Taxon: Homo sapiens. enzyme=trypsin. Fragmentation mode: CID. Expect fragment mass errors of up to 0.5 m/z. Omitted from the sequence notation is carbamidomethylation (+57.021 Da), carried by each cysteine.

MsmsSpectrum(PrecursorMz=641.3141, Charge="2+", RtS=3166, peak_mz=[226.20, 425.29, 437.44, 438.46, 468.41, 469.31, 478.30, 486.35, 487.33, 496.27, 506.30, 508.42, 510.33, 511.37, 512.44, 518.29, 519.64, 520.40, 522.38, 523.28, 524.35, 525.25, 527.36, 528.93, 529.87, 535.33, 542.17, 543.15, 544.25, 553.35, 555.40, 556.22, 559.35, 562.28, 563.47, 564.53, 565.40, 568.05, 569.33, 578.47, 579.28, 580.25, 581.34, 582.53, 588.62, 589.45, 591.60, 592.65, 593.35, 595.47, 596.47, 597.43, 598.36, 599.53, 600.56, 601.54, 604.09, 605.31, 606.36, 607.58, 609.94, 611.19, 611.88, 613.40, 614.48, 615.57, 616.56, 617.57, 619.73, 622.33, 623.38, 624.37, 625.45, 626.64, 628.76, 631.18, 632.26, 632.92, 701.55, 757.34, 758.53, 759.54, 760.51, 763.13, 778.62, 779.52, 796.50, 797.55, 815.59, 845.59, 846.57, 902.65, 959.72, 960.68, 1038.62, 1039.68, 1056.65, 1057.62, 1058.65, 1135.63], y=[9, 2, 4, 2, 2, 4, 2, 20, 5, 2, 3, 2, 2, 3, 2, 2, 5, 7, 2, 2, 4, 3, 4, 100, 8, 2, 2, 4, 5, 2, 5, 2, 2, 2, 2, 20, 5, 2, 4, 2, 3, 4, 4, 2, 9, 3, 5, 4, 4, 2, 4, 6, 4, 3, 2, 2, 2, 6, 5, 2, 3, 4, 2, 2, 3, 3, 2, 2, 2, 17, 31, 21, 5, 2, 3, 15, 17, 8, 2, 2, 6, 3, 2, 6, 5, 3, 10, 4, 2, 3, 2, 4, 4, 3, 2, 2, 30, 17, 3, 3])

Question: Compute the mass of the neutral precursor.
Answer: A neutral mass of 1280.614 Da follows from (m/z − 1.00728) × 2.

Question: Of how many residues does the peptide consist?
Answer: A total of 14 residues.

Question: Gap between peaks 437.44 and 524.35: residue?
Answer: The interval measures 86.91 and matches serine (S), residue mass 87.03.

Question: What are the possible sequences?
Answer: PGAPGGSGSQPNQK
Confidence: secure

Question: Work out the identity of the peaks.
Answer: {"b3": 226.20, "b6": 437.44, "y4-H2O": 468.41, "y4": 486.35, "y4 isotope": 487.33, "b7-H2O": 506.30, "b7": 524.35, "y11^2": 528.93, "y12^2": 564.53, "y5-H2O": 596.47, "y5-NH3": 597.43, "y5": 614.48, "prec-H2O^2": 632.26, "y7": 758.53, "y7 isotope": 759.54, "b10": 796.50, "b10 isotope": 797.55, "y8": 845.59, "y8 isotope": 846.57, "y11-H2O": 1038.62, "y11": 1056.65, "y11 isotope": 1057.62, "b13": 1135.63}